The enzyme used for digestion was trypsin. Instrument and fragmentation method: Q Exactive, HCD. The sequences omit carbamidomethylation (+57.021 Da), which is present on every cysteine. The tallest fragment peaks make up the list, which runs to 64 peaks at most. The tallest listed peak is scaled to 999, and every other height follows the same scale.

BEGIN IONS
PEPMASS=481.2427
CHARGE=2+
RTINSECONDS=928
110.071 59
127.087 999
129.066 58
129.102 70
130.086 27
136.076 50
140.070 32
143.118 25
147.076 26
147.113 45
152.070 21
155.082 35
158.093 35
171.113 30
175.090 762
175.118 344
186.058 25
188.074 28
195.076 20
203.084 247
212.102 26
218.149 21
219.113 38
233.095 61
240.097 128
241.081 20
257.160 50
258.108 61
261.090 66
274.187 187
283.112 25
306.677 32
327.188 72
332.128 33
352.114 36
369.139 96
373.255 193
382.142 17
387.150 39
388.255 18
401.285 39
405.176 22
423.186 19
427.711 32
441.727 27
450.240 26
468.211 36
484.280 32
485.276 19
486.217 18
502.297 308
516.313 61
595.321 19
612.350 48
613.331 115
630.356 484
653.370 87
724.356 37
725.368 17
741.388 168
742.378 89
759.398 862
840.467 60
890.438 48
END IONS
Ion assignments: 158.093 y1-NH3, 175.090 a2, 175.118 y1, 203.084 b2, 233.095 int ME-CO, 240.097 int EQ-H2O, 257.160 y2-NH3, 258.108 int EQ, 261.090 int ME, 274.187 y2, 306.677 y5-H2O++, 332.128 b3, 369.139 int EQE-H2O, 373.255 y3, 387.150 int EQE, 485.276 y4-NH3, 486.217 int EQEV, 502.297 y4, 612.350 y5-H2O, 613.331 y5-NH3, 630.356 y5, 741.388 y6-H2O, 742.378 y6-NH3, 759.398 y6, 890.438 y7
Possible peptides: {"AMEQEVVR": "firm, 99%"}
Theoretical neutral mass: 960.4699 Da | Precursor mass error: +1.0 ppm | Matched intensity: 66% | Cleavages seen: 7 of 7 | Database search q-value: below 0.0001 | Residues the ladder does not order: none